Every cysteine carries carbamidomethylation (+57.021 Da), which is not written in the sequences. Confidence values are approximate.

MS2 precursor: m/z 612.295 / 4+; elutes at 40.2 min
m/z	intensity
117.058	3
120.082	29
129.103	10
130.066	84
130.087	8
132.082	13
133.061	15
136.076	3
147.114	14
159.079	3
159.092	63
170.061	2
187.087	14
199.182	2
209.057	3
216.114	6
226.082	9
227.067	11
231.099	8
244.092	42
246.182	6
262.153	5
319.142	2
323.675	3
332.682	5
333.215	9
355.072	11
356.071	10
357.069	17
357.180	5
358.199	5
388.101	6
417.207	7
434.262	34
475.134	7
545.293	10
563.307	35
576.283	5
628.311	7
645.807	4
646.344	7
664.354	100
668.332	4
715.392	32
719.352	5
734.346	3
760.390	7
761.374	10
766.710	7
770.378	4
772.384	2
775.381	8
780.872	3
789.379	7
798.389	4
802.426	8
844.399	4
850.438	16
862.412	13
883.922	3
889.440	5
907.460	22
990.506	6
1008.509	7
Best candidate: DQIDRFSKEN(deam)GFTGWTETSVK, probability 0.85 or DQIDRFSKENGFTGWTETSVK via the M+1 peak, probability 0.10
Mods: deamidation on N10
Explained intensity: 62%
Species: Homo sapiens
Measured neutral mass: 2445.151 Da
Residues the ladder does not order: D1-Q2, D4-R5, E9-F12
Peak annotations, assuming the first: 120.082 [Imm-F] | 129.103 [y1-H2O] | 130.087 [y1-NH3] | 147.114 [y1] | 159.079 [TG internal] | 159.092 [Imm-W] | 226.082 [b2-H2O] | 227.067 [b2-NH3] | 231.099 [TE internal] | 244.092 [b2] | 246.182 [y2] | 323.675 [y6-H2O++] | 332.682 [y6++] | 333.215 [y3] | 357.180 [b3] | 417.207 [y7-NH3++] | 434.262 [y4] | 545.293 [y5-H2O] | 563.307 [y5] | 628.311 [b5] | 646.344 [y6-H2O] | 664.354 [y6] | 734.346 [b19+++] | 775.381 [b6] | 844.399 [b7-H2O] | 850.438 [y7] | 862.412 [b7] | 889.440 [y8-H2O] | 907.460 [y8] | 990.506 [b8] | 1008.509 [y9]

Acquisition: Material from Homo sapiens was analysed. Digest: trypsin. Peptide fragmentation: HCD.